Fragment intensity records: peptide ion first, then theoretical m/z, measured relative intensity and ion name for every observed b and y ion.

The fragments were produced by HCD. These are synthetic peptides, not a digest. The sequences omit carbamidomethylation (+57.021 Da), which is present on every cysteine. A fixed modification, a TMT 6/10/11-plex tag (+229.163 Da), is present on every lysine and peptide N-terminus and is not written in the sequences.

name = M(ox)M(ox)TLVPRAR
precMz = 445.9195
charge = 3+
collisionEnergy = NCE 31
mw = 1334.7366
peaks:
175.119;0.409 (y1) | 246.156;0.091 (y2) | 250.159;0.545 (y4^2) | 299.693;0.136 (y5^2) | 356.235;0.636 (y6^2)
406.759;0.182 (y7^2) | 480.276;0.227 (y8^2) | 499.310;1.000 (y4) | 598.378;0.182 (y5) | 625.289;0.227 (b3)
738.373;0.182 (b4)
$$$$

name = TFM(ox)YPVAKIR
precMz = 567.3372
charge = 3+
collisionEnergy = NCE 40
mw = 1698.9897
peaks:
175.119;0.860 (y1) | 288.203;0.080 (y2) | 323.234;0.030 (y3^2) | 331.218;0.550 (b1) | 358.753;0.090 (y4^2)
408.287;0.040 (y5^2) | 456.813;0.620 (y6^2) | 478.286;0.800 (b2) | 538.345;0.300 (y7^2) | 611.863;0.020 (y8^2)
625.322;0.310 (b3) | 645.461;0.070 (y3) | 685.397;0.030 (y9^2) | 706.904;0.030 (b8^2) | 716.498;0.250 (y4)
763.446;0.020 (b9^2) | 788.385;0.140 (b4) | 815.566;0.170 (y5) | 912.619;1.000 (y6) | 1075.682;0.200 (y7)
$$$$

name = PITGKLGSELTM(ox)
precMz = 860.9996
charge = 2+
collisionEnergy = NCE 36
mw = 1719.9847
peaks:
166.053;0.090 (y1) | 267.101;0.090 (y2) | 327.223;0.020 (b1) | 380.185;0.010 (y3) | 440.307;0.200 (b2)
534.863;0.140 (b6^2) | 541.355;0.110 (b3) | 563.373;0.100 (b7^2) | 598.376;0.050 (b4) | 606.889;0.150 (b8^2)
671.411;1.000 (b9^2) | 727.953;0.440 (b10^2) | 778.477;0.350 (b11^2) | 955.634;0.040 (b5) | 1068.718;0.020 (b6)
1212.772;0.010 (b8) | 1281.692;0.010 (y10) | 1341.814;0.030 (b9)
$$$$

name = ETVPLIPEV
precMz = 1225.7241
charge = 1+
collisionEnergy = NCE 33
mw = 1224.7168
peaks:
344.182;0.260 (y3) | 359.213;0.130 (b1) | 457.266;0.030 (y4) | 460.260;0.450 (b2) | 559.329;1.000 (b3)
656.382;0.150 (b4) | 667.403;0.030 (y6) | 769.466;0.890 (b5) | 882.550;0.590 (b6) | 1108.645;0.020 (b8)
$$$$

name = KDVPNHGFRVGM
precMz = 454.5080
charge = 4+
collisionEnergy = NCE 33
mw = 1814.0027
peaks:
150.058;0.050 (y1) | 207.080;0.020 (y2) | 294.218;0.030 (b1^2) | 351.731;0.500 (b2^2) | 383.898;0.070 (b6^3)
401.265;0.380 (b3^2) | 402.203;0.190 (y7^2) | 402.905;0.080 (b7^3) | 449.792;0.080 (b4^2) | 462.249;0.050 (y4)
503.961;0.030 (b9^3) | 506.813;1.000 (b5^2) | 507.751;0.010 (y9^2) | 555.991;0.030 (b11^3) | 557.285;0.020 (y10^2)
575.343;0.010 (b6^2) | 609.318;0.150 (y5) | 666.339;0.560 (y6) | 702.455;0.020 (b2) | 801.523;0.020 (b3)
803.398;0.050 (y7) | 917.441;0.020 (y8)
$$$$

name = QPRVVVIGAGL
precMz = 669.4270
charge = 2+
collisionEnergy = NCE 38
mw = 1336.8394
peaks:
132.102;0.280 (y1) | 189.123;0.780 (y2) | 260.160;0.130 (y3) | 317.182;0.140 (y4) | 358.229;0.570 (b1)
405.263;0.270 (b5^2) | 430.266;0.090 (y5) | 454.798;0.600 (b6^2) | 511.340;0.440 (b7^2) | 529.334;0.020 (y6)
539.850;1.000 (b8^2) | 575.369;0.750 (b9^2) | 603.880;0.510 (b10^2) | 611.383;0.030 (b3) | 710.451;0.020 (b4)
809.519;0.080 (b5) | 908.588;0.190 (b6) | 980.625;0.300 (y10) | 1021.672;0.110 (b7) | 1078.693;0.130 (b8)
1149.731;0.070 (b9) | 1206.752;0.050 (b10)
$$$$

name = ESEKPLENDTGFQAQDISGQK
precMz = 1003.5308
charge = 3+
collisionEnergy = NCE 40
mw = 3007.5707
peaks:
359.213;0.260 (b1) | 376.276;0.600 (y1) | 446.245;0.120 (b2) | 466.776;0.290 (b4^2) | 504.334;0.190 (y2)
515.303;0.080 (b5^2) | 561.356;0.570 (y3) | 571.845;0.180 (b6^2) | 575.287;0.330 (b3) | 636.366;0.290 (b7^2)
648.388;1.000 (y4) | 693.387;0.180 (b8^2) | 704.375;0.010 (y11^2) | 750.901;0.920 (b9^2) | 761.472;0.550 (y5)
801.425;0.180 (b10^2) | 829.935;0.470 (b11^2) | 876.499;0.410 (y6) | 903.470;0.200 (b12^2) | 932.545;0.350 (b4)
967.499;0.200 (b13^2) | 1003.018;0.050 (b14^2) | 1004.557;0.220 (y7) | 1029.598;0.040 (b5) | 1067.047;0.020 (b15^2)
1075.594;0.290 (y8) | 1124.560;0.060 (b16^2) | 1142.682;0.080 (b6) | 1203.653;0.080 (y9) | 1217.653;0.010 (y18^2)
1271.725;0.090 (b7) | 1350.721;0.030 (y10) | 1385.768;0.040 (b8) | 1407.743;0.040 (y11) | 1500.795;0.080 (b9)
1508.791;0.040 (y12) | 1623.818;0.020 (y13) | 1658.864;0.020 (b11) | 1737.860;0.010 (y14) | 1805.932;0.010 (b12)
$$$$